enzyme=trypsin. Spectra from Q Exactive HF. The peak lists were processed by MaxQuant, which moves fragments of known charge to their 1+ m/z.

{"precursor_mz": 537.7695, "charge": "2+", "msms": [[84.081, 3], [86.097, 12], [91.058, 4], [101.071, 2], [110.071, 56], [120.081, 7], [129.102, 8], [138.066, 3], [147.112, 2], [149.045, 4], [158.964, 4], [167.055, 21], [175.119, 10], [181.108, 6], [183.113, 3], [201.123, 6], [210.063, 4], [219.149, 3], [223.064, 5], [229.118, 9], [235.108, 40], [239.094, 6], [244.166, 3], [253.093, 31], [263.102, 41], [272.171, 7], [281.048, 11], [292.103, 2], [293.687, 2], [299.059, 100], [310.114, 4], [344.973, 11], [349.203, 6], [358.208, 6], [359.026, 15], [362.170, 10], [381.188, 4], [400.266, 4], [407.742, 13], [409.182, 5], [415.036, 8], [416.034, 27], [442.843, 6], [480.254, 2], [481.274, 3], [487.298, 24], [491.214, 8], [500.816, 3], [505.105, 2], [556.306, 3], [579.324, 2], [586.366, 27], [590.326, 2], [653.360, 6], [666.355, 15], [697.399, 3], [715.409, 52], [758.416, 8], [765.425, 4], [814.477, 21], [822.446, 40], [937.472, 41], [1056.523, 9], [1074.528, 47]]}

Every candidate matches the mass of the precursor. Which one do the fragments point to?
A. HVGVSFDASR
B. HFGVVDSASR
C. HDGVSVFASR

C. b and y ions matched to peaks: 3 for A, 2 for B and 10 for C.

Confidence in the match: 99%
Peak labels:
110.07 immonium H
120.08 immonium F
175.12 y1
253.09 b2
292.10 b3-H2O
310.11 b3
381.19 a4
409.18 b4
480.25 y4
579.32 y5
666.36 y6
765.43 y7
822.45 y8
937.47 y9
1074.53 prec